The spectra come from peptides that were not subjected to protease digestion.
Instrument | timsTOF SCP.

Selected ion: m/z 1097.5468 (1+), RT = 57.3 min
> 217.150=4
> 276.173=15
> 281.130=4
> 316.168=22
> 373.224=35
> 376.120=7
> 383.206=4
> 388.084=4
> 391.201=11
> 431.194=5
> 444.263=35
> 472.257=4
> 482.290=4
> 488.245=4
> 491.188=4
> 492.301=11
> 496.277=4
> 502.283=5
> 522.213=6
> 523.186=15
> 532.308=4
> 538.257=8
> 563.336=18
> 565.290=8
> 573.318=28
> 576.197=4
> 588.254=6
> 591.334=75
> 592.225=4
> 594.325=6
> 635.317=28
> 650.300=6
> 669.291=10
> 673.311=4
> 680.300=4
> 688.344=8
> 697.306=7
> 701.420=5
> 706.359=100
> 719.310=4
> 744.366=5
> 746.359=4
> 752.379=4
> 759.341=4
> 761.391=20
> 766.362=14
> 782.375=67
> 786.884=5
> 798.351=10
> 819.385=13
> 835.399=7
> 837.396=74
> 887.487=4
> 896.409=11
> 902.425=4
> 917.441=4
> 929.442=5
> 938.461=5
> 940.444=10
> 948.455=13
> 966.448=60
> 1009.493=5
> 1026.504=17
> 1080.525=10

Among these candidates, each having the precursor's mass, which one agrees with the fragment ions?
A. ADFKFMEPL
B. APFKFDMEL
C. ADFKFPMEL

Choice B, APFKFDMEL.

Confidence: very strong
Peak labels:
- int FK, 276.17
- b_3+, 316.17
- int PFK, 373.22
- int DME, 376.12
- int KFD, 391.20
- b_4+, 444.26
- int FDME, 523.19
- a_5+, 563.34
- b_5-H2O+, 573.32
- b_5+, 591.33
- int PFKFD, 635.32
- b_6-H2O+, 688.34
- b_6+, 706.36
- int PFKFDM, 766.36
- y_6+, 782.38
- b_7-H2O+, 819.39
- b_7+, 837.40
- y_7+, 929.44
- a_8+, 938.46
- b_8+, 966.45
- y_8-NH3+, 1009.49
- y_8+, 1026.50
- precursor-NH3+, 1080.53